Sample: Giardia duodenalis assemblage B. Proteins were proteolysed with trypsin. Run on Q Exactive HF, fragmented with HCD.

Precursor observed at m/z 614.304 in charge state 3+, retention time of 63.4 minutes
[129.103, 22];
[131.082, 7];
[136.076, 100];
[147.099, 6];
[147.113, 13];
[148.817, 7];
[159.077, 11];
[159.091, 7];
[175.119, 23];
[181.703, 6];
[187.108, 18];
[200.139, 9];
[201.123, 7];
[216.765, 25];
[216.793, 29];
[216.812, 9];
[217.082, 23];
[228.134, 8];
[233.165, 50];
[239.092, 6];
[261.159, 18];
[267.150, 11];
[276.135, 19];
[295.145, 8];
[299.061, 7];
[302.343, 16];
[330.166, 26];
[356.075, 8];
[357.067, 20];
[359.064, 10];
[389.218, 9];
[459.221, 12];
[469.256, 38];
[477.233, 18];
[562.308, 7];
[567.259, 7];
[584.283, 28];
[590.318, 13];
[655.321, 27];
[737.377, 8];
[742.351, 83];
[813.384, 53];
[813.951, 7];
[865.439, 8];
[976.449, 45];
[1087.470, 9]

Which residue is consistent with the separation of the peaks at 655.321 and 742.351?
Difference 87.030, in line with serine (S) (residue mass 87.032).

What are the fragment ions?
175.12 -> y1 +R, 469.26 -> y3 +FF, 584.28 -> y4 +D, 655.32 -> y5 +A, 742.35 -> y6 +S, 813.38 -> y7 +A, 976.45 -> y8 +Y, 261.16 -> b2 +FI, 477.23 -> b4 +SE, 590.32 -> b5 +L, 737.38 -> b6 +F, 865.44 -> b7 +Q, 567.26 -> y4-NH3, 1087.47 -> y9-NH3, 459.22 -> b4-H2O, 233.17 -> a2, 131.08 -> internal AS-CO, 159.08 -> internal AS, 201.12 -> internal IS, 217.08 -> internal SE, 267.15 -> internal FF-CO, 276.14 -> internal FQ, 295.15 -> internal FF, 330.17 -> internal ISE, 389.22 -> internal LFQ, 136.08 -> immonium Y

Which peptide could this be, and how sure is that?
FISELFQYASADFFR
Estimated confidence: very high, 99%
Competing matches: n/a

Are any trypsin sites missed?
No missed cleavages.

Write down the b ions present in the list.
b2, b4, b5, b6 and b7.

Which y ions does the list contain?
y1, y3, y4, y5, y6, y7 and y8.